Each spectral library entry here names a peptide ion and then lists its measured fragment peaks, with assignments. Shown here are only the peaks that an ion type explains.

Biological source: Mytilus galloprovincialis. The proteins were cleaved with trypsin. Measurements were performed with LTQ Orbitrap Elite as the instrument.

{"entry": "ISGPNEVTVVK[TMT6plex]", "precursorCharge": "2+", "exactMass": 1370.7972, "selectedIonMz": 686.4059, "peaks": [[173.129, 7, "a2"], [183.113, 6, "b2-H2O"], [201.123, 9, "b2"], [230.170, 79, "tag ion"], [240.135, 7, "b3-H2O"], [269.124, 17, "internal GPN"], [341.146, 36, "internal PNE"], [356.157, 4, "internal SGPN"], [376.275, 72, "y1"], [398.167, 13, "internal GPNE"], [440.214, 4, "internal PNEV"], [452.214, 9, "b5-NH3"], [475.344, 73, "y2"], [574.413, 34, "y3"], [675.460, 100, "y4"], [774.528, 37, "y5"], [885.561, 6, "y6-H2O"], [903.570, 13, "y6"], [1017.614, 9, "y7"]]}
Conf.: confident, 99%

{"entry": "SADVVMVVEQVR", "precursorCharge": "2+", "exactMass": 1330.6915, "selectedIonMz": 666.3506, "peaks": [[101.070, 5, "imm Q"], [158.091, 8, "y1-NH3"], [159.076, 36, "b2"], [171.148, 8, "internal VV-CO"], [175.118, 24, "y1"], [187.070, 4, "internal AD"], [187.106, 24, "internal DV-CO"], [199.143, 9, "internal VV"], [201.122, 3, "internal VE-CO"], [215.101, 10, "internal DV"], [229.117, 7, "internal VE"], [231.115, 24, "internal VM"], [240.097, 5, "internal EQ-H2O"], [256.092, 3, "b3-H2O"], [257.159, 9, "y2-NH3"], [258.107, 8, "internal EQ"], [274.102, 100, "b3"], [274.186, 4, "y2"], [314.169, 6, "internal DVV"], [328.184, 4, "internal VVE"], [330.182, 16, "internal VVM"], [345.175, 16, "a4"], [357.174, 12, "internal VEQ"], [373.170, 13, "b4"], [385.218, 4, "y3-NH3"], [402.243, 14, "y3"], [456.242, 4, "internal VVEQ"], [459.225, 3, "internal MVVE"], [514.259, 3, "y4-NH3"], [531.285, 9, "y4"], [630.354, 21, "y5"], [729.421, 20, "y6"], [860.461, 40, "y7"], [959.528, 31, "y8"], [1058.593, 6, "y9"], [1173.613, 4, "y10"]]}
Conf.: confident, 99%

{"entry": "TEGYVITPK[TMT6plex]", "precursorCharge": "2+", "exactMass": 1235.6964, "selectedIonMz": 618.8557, "peaks": [[136.076, 35, "imm Y"], [185.165, 6, "internal VI-CO"], [187.072, 4, "internal EG"], [187.145, 4, "internal IT-CO"], [193.097, 22, "internal GY-CO"], [203.103, 38, "a2"], [213.087, 4, "b2-H2O"], [213.161, 4, "internal VI"], [215.139, 4, "internal IT"], [221.092, 12, "internal GY"], [230.170, 39, "tag ion"], [231.098, 58, "b2"], [235.144, 6, "internal YV-CO"], [263.139, 3, "internal YV"], [270.109, 6, "b3-H2O"], [288.119, 55, "b3"], [320.161, 5, "internal GYV"], [376.276, 39, "y1"], [423.188, 18, "a4"], [451.182, 7, "b4"], [473.329, 100, "y2"], [556.367, 5, "y3-H2O"], [574.376, 38, "y3"], [687.462, 19, "y4"], [786.527, 7, "y5"]]}
Conf.: confident, 99%

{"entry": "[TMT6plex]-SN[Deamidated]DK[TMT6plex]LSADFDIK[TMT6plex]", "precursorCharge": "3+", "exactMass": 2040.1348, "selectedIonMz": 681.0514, "peaks": [[120.081, 10, "imm F"], [230.170, 100, "tag ion"], [289.206, 9, "a1"], [317.202, 8, "b1"], [376.275, 35, "y1"], [432.228, 48, "b2"], [489.360, 41, "y2"], [547.255, 20, "b3"], [604.385, 9, "y3"], [751.455, 20, "y4"], [866.475, 6, "y5"], [1006.530, 6, "y7-H2O"], [1024.546, 14, "y7"], [1290.682, 14, "b8"], [1552.788, 18, "b10"]]}
Conf.: confident, 99%